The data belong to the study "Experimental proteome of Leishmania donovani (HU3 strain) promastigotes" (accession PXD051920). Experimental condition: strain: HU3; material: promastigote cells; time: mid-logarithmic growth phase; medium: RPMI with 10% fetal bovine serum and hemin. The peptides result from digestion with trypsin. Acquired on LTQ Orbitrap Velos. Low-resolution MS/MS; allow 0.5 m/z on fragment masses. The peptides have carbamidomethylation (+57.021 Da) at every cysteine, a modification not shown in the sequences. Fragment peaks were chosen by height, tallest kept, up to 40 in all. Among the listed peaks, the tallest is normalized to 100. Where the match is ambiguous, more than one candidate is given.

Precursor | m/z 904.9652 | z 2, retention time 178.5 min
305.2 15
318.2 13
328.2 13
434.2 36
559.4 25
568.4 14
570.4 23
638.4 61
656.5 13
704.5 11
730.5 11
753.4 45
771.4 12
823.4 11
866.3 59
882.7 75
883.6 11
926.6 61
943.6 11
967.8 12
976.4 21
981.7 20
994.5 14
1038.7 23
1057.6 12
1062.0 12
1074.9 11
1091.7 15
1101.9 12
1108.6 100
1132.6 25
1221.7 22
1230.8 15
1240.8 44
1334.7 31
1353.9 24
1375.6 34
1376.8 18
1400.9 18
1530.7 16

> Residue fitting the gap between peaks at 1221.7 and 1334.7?
The spacing comes out at 113.0. That corresponds to leucine or isoleucine (L/I), residue mass 113.1.

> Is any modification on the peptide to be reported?
No, nothing to report.

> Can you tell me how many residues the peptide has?
Peptide length = 16 residues.

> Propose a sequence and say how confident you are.
TMLELLNQLDGFEASK (99%)

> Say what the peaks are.
305.2 (y3) | 318.2 (a3) | 328.2 (b3-H2O) | 434.2 (y4) | 570.4 (b5-H2O) | 638.4 (y6) | 753.4 (y7) | 943.6 (b8) | 976.4 (y9-H2O) | 994.5 (y9) | 1038.7 (b9-H2O) | 1108.6 (y10) | 1221.7 (y11) | 1334.7 (y12) | 1375.6 (b12)